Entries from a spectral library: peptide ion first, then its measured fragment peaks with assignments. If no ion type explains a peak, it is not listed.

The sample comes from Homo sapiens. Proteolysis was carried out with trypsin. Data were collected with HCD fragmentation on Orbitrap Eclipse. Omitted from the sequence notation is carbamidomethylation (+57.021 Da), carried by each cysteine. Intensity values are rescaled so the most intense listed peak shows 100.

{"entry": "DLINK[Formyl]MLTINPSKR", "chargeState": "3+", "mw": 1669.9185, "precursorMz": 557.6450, "peaks": [[175.117, 8, "y1"], [201.123, 100, "a2"], [229.117, 33, "b2"], [271.139, 34, "int(NK[Formyl])"], [299.131, 6, "int(NPS)"], [384.224, 16, "int(INK[Formyl])"], [402.177, 10, "int(NK[Formyl]M)"], [487.302, 33, "y4"], [601.337, 36, "y5"], [608.350, 12, "y10²⁺"], [665.365, 22, "y11²⁺"], [714.422, 25, "y6"], [721.910, 17, "y12²⁺"], [815.473, 51, "y7"], [928.553, 44, "y8"], [1059.605, 30, "y9"]]}
Confidence: fairly confident, 90%

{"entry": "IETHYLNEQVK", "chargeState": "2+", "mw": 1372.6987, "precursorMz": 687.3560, "peaks": [[129.102, 24, "y1-H2O"], [130.086, 20, "y1-NH3"], [136.076, 7, "imm. Y"], [147.113, 35, "y1"], [211.119, 10, "int(TH-CO)"], [215.139, 23, "a2"], [239.113, 27, "int(TH)"], [243.133, 29, "b2"], [246.181, 20, "y2"], [273.134, 5, "int(HY-CO)"], [301.129, 6, "int(HY)"], [356.229, 5, "y3-H2O"], [357.213, 5, "y3-NH3"], [368.155, 5, "int(ETH)"], [372.151, 5, "int(NEQ)"], [374.238, 7, "y3"], [402.178, 11, "int(THY)"], [453.244, 17, "a4"], [463.227, 5, "b4-H2O"], [481.239, 16, "b4"], [492.227, 5, "b8-NH3²⁺"], [500.739, 10, "b8²⁺"], [503.286, 9, "y4"], [515.769, 52, "y8²⁺"], [531.222, 4, "int(ETHY)"], [557.288, 6, "y9-H2O²⁺"], [564.774, 4, "b9²⁺"], [566.292, 51, "y9²⁺"], [600.298, 5, "y5-NH3"], [616.307, 14, "a5"], [617.323, 25, "y5"], [621.812, 14, "y10-H2O²⁺"], [622.304, 4, "y10-NH3²⁺"], [630.811, 19, "y10²⁺"], [644.303, 24, "b5"], [678.348, 10, "precursor-H2O²⁺"], [730.411, 53, "y6"], [757.381, 17, "b6"], [871.430, 16, "b7"], [876.443, 5, "y7-NH3"], [893.471, 100, "y7"], [1000.472, 28, "b8"], [1030.531, 27, "y8"], [1128.533, 25, "b9"], [1131.578, 27, "y9"], [1227.594, 7, "b10"], [1260.631, 5, "y10"]]}
Confidence: confident, 99%

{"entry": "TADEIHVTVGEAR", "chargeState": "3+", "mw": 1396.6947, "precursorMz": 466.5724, "peaks": [[145.097, 60, "a2"], [173.092, 19, "b2"], [175.118, 30, "y1"], [434.732, 40, "y8²⁺"], [531.288, 23, "y5"], [613.310, 31, "y11²⁺"], [632.339, 100, "y6"], [648.828, 27, "y12²⁺"], [731.404, 78, "y7"], [868.455, 40, "y8"]]}
Confidence: confident, 99%

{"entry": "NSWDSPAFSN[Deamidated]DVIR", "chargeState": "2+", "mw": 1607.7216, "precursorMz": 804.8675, "peaks": [[120.081, 8, "imm. F"], [159.092, 47, "imm. W"], [174.088, 13, "a2"], [175.119, 8, "y1"], [202.083, 17, "b2"], [274.120, 8, "int(SW)"], [302.114, 10, "int(WD)"], [370.150, 7, "b3-H2O"], [371.135, 6, "b3-NH3"], [387.276, 6, "y3"], [388.164, 13, "b3"], [389.149, 13, "int(SWD)"], [502.303, 15, "y4"], [510.265, 9, "y9²⁺"], [590.228, 6, "b5"], [617.328, 8, "y5"], [704.350, 26, "y6"], [851.429, 19, "y7"], [922.465, 19, "y8"], [1019.515, 100, "y9"], [1106.549, 41, "y10"], [1203.560, 8, "y11-H2O"], [1221.575, 56, "y11"], [1407.669, 7, "y12"]]}
Confidence: confident, 99%

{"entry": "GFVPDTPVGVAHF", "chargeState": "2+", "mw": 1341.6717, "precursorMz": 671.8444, "peaks": [[120.080, 17, "imm. F"], [166.086, 3, "y1"], [177.102, 57, "a2"], [185.093, 8, "int(PD-CO)"], [197.129, 3, "int(VP)"], [205.097, 68, "b2"], [209.102, 5, "int(AH)"], [213.087, 41, "int(PD)"], [285.132, 3, "y2-H2O"], [303.144, 22, "y2"], [304.166, 7, "b3"], [314.135, 32, "int(PDT)"], [363.702, 10, "y7²⁺"], [365.191, 4, "int(GVAH)"], [374.182, 18, "y3"], [405.218, 12, "y8-H2O²⁺"], [414.224, 6, "y8²⁺"], [424.256, 7, "int(PVGVA)"], [462.730, 4, "y9-H2O²⁺"], [510.256, 3, "int(PDTPV)"], [511.261, 15, "y10-H2O²⁺"], [520.262, 28, "y10²⁺"], [530.270, 24, "y5"], [561.312, 10, "int(PVGVAH)"], [567.275, 3, "int(PDTPVG)"], [569.804, 3, "y11²⁺"], [629.337, 8, "y6"], [726.393, 63, "y7"], [809.432, 5, "y8-H2O"], [827.439, 38, "y8"], [924.445, 3, "y9-H2O"], [942.466, 25, "y9"], [1021.512, 11, "y10-H2O"], [1039.519, 100, "y10"]]}
Confidence: confident, 99%